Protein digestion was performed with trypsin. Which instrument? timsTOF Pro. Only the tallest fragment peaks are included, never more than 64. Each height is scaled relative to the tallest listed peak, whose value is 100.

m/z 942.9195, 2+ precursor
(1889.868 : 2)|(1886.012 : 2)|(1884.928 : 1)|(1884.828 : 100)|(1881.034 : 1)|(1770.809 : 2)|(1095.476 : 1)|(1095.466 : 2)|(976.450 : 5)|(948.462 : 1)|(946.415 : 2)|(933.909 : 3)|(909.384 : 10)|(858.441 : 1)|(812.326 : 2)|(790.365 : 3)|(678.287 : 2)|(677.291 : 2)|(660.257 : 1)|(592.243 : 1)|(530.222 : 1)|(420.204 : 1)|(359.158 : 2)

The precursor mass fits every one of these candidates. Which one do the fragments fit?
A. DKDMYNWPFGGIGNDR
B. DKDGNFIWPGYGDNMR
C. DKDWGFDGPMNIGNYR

Selected: B, DKDGNFIWPGYGDNMR. For the b and y ions, the match counts are 1 for A, 10 for B and 1 for C.

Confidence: near certain, 99%
Fragment assignments:
420.204: y3 +NMR
592.243: y5 +GD
812.326: y7 +GY
909.384: y8 +P
1095.466: y9 +W
359.158: b3 +DKD
530.222: b5 +GN
677.291: b6 +F
790.365: b7 +I
976.450: b8 +W
660.257: b6-NH3
948.462: a8
933.909: precursor-H2O^2+
1884.828: precursor